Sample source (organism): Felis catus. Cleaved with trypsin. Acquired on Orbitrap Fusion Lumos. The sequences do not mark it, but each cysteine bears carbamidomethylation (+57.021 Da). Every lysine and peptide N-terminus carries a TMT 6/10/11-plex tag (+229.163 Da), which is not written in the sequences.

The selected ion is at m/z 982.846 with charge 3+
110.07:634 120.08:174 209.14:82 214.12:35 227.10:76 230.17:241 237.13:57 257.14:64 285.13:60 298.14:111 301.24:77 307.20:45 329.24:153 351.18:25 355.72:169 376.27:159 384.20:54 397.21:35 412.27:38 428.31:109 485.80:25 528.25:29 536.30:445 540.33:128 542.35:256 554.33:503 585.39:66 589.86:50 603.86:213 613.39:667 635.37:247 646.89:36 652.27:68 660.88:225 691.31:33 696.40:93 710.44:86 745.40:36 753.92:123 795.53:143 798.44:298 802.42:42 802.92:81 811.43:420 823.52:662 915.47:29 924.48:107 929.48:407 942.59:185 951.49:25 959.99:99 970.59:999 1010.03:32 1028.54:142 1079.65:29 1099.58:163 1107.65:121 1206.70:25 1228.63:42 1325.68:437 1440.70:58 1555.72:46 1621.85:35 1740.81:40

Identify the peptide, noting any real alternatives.
VVNAPIFHVNADDPEAVMYVCK
How sure: very strong, 99%

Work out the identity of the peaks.
970.59: b7
613.39: b4
823.52: b6
110.07: Imm-H
554.33: b8^2+
536.30: y2
1325.68: y9
811.43: b13^2+
929.48: y5
798.44: y4
542.35: b3
635.37: y3
230.17: whole tag
660.88: b10^2+
603.86: b9^2+
942.59: a7
120.08: Imm-F
1099.58: y7
376.27: y1
329.24: b1
795.53: a6
1028.54: y6
753.92: b12^2+
1107.65: b8
298.14: int. PEA
428.31: b2
924.48: b15^2+
959.99: b16^2+
696.40: b11^2+
710.44: b5
209.14: int. HV-CO
802.92: b13-NH3^2+
301.24: a1
227.10: int. PE
585.39: a4
257.14: int. FH-CO
285.13: int. FH
1440.70: y10
237.13: int. HV
384.20: int. FHV
1555.72: y11
802.42: b13-H2O^2+
1228.63: y8
1740.81: y13
745.40: b12-NH3^2+
1621.85: b13
397.21: int. PEAV
214.12: int. VN
691.31: int. PEAVMY
915.47: b15-H2O^2+
528.25: int. PEAVM
1079.65: a8
351.18: int. HVN
951.49: b16-NH3^2+